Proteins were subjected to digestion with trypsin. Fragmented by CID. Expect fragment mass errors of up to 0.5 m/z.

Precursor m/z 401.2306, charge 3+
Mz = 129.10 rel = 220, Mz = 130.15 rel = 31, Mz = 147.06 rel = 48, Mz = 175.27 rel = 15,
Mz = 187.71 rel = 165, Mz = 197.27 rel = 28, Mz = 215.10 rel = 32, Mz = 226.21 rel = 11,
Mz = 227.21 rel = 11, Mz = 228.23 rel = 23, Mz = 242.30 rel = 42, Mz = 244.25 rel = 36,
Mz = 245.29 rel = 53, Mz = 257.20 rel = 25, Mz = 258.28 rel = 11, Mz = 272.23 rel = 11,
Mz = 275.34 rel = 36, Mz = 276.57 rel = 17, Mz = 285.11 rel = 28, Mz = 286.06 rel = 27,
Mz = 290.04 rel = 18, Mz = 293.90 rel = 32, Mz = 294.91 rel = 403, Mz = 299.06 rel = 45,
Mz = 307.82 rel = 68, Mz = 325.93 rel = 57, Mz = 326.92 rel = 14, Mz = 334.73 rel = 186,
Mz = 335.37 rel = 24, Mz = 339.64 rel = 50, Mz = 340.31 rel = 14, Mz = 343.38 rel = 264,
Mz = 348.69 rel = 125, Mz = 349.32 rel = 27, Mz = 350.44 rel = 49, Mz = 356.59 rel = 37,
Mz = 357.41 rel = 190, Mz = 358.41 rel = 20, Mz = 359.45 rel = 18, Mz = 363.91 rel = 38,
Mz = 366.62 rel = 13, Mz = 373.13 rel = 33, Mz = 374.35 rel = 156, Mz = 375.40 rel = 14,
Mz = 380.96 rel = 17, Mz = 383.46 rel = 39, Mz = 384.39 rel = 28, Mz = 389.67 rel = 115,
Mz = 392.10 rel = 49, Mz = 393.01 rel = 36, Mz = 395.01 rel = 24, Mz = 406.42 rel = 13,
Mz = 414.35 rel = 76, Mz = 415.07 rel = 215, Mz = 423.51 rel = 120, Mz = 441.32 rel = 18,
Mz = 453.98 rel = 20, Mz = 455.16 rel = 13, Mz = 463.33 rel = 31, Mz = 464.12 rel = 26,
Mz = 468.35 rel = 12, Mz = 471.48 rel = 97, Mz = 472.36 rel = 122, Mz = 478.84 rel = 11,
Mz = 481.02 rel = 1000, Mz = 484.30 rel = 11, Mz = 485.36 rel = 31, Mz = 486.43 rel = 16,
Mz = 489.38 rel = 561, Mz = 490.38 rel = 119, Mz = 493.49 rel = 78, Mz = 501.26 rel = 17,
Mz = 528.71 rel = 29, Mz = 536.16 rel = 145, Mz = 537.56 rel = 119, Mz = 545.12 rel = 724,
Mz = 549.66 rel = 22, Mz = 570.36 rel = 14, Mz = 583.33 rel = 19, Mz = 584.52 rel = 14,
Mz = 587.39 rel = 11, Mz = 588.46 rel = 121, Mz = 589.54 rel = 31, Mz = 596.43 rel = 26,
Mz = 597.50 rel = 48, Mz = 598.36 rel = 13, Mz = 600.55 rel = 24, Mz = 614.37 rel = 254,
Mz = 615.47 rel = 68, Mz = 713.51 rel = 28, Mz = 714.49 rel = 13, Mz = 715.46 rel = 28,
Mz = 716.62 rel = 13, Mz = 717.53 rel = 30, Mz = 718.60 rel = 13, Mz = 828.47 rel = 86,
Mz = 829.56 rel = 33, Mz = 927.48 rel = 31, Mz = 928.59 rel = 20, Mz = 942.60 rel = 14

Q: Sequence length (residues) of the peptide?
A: 10 residues long.

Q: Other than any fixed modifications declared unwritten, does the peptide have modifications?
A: No modifications to list.

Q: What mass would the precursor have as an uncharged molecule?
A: The calculation (m/z − 1.00728) × 3 returns 1200.670 Da.

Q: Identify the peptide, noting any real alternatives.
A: IKDQEVDVKK (prob. 0.99)

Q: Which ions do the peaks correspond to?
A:
- 129.10: y1-H2O
- 187.71: y3 2+
- 242.30: b2
- 275.34: y2
- 294.91: y5 2+
- 307.82: b5 2+
- 357.41: b6 2+ or b3
- 374.35: y3
- 375.40: y3 13C
- 415.07: b7 2+
- 423.51: y7 2+
- 481.02: y8 2+
- 485.36: b4
- 489.38: y4
- 490.38: y4 13C
- 545.12: y9 2+
- 588.46: y5
- 589.54: y5 13C
- 614.37: b5
- 615.47: b5 13C
- 713.51: b6
- 714.49: b6 13C
- 717.53: y6
- 718.60: y6 13C
- 828.47: b7
- 829.56: b7 13C
- 927.48: b8
- 928.59: b8 13C

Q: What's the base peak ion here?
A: The signal at m/z 481.02 corresponds to y8 2+, namely the last 8 residues (DQEVDVKK), charge 2+.

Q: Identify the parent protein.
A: RRM domain-containing protein (A0A8W8HST6), residues 208 to 217 (not unique: other genes encoding it, 4).